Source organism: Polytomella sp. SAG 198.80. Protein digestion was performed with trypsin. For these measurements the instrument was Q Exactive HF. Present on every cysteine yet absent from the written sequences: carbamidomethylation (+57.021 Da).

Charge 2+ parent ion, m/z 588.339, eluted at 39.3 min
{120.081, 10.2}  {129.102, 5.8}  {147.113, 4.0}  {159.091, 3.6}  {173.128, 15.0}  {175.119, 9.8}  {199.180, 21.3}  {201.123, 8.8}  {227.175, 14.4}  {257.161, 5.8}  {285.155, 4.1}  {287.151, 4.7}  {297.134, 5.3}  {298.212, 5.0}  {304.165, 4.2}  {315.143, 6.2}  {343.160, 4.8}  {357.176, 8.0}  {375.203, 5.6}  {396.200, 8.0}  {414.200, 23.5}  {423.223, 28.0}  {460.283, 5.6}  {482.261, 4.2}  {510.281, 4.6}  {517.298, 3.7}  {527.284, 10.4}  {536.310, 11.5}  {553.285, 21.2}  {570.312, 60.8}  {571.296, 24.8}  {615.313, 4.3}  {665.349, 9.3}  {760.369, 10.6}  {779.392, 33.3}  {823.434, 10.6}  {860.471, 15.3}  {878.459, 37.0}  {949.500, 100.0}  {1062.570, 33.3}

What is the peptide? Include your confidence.
- ILAVNEIFEK: high

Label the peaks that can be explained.
F immonium 120.081, y1-18 129.102, y1 147.113, a2 199.180, b2 227.175, int(AVN) 285.155, b3 298.212, int(VNE) 343.160, int(NEI) 357.176, int(AVNE) 414.200, y3 423.223, y4 536.310, y5 665.349, y6 779.392, y7 878.459, y8 949.500

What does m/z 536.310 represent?
The annotation at m/z 536.310 is y4, which stands for the last 4 residues (IFEK), charge 1+.

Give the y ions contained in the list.
y1, y3, y4, y5, y6, y7 and y8.

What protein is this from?
60S ribosomal protein L18a (PPAR00522_LOCUS14045, A0A7S0YJ75, Polytomella parva), residues 63 to 72.